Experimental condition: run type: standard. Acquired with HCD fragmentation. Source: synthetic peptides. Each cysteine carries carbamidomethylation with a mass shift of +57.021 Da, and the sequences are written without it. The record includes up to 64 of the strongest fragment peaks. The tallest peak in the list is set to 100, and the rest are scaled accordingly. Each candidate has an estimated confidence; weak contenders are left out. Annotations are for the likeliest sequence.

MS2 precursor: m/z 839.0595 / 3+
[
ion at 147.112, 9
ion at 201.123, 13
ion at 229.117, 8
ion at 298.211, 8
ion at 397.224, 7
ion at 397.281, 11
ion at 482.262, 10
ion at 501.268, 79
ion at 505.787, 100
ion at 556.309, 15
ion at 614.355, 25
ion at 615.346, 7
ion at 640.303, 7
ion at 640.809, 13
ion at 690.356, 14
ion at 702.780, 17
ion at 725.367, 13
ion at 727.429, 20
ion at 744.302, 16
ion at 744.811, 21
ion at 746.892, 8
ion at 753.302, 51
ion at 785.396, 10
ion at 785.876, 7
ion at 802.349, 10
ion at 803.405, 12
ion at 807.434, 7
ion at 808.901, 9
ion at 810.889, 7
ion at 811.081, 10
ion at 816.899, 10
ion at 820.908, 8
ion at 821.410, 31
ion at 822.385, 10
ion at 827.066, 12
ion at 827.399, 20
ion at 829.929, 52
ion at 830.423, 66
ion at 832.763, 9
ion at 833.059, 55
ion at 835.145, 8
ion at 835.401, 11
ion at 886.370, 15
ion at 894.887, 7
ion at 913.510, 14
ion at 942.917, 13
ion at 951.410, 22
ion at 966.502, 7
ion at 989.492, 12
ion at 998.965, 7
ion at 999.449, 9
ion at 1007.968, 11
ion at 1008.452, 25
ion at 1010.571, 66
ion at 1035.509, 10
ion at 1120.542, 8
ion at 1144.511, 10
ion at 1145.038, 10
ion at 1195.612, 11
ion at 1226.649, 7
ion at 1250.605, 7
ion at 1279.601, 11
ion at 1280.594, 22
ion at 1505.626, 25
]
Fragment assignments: y1 147.11, y4 501.27, y5 614.36, y6 727.43, y7 913.51, y8 1010.57, y8^2 505.79, y9^2 556.31, y10 1226.65, y13^2 785.88, b2 229.12, b12^2 702.78, b13 1505.63, b13^2 753.30, b15^2 894.89, b16^2 951.41, b17^2 1007.97, b13-H2O^2 744.30, b15-NH3^2 886.37, b16-NH3^2 942.92, b17-H2O^2 998.97, b17-NH3^2 999.45, a2 201.12, parent-H2O^3 833.06, int(PWL) 397.22
Suggested sequence: EVESFHSETDQDTPWLLPQEK, probability 0.99
Mods: none; Elemental formula: C111H163N27O40; Calculated monoisotopic mass: 2514.1551 Da; Precursor error: +0.6 ppm; Explained intensity: 53%; Order not fixed by the main ion series: E1-V2, E3-E8, T9-Q11, P18-E20